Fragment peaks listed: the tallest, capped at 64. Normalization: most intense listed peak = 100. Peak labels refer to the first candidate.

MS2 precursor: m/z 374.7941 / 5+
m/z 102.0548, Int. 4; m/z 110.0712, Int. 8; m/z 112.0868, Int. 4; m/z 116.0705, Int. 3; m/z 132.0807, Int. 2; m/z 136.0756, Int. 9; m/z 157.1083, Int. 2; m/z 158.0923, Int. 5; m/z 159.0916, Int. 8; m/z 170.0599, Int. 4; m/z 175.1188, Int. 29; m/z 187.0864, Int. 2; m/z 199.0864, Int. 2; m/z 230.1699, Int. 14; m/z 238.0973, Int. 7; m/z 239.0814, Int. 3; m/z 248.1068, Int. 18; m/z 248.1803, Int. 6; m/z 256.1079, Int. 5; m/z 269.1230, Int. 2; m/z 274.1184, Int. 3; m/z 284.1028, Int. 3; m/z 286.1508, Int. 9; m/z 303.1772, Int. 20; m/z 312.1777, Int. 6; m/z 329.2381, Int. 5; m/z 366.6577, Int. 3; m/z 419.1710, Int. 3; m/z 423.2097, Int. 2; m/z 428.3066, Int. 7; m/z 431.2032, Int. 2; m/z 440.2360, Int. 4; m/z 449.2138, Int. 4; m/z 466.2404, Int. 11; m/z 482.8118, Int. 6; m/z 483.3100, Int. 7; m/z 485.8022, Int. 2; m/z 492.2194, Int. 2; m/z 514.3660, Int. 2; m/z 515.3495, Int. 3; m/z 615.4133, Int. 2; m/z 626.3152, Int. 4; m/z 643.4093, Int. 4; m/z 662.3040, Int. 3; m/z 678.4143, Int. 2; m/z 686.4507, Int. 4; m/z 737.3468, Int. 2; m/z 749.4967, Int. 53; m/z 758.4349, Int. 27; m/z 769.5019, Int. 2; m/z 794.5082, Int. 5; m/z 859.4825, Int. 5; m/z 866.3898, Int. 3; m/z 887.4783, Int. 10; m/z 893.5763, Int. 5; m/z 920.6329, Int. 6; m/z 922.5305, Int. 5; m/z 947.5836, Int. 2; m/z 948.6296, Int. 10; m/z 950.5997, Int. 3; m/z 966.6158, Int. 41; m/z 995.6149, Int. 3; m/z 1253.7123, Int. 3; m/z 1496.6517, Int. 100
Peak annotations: y(1) (175.12), y(2) (312.18), y(3) (440.24), y(4) (626.32), b(2) (514.37), b(3) (643.41), b(4) (758.43), b(5) (887.48), y(1)-18 (157.11), y(1)-17 (158.09), y(3)-17 (423.21), y(5)-18 (737.35), y(6)-18 (866.39), a(3) (615.41), a(5) (859.48), imm(E) (102.05), imm(H) (110.07), imm(R-17) (112.09), imm(W) (159.09), tag ion (230.17)
Putative peptide: RK[TMT6plex]EDEVEEWQHR (confident, 99%)
Modified residues: a TMT 6/10/11-plex tag on K2; Elemental formula: C77[13C]4H125N24[15N]O26; Monoisotopic mass: 1868.9332 Da; Intensity explained: 27%; Cleavages seen: 8 of 11; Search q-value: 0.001; Source protein: Ezrin (EZR, P15311); Protein positions: 437-448

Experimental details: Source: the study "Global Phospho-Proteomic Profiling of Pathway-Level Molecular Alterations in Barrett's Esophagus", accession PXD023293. Organism: Homo sapiens. The protease here was trypsin. Which instrument? Q Exactive HF-X. Processing: isotope clusters collapsed and converted to charge 1; other peaks left as measured.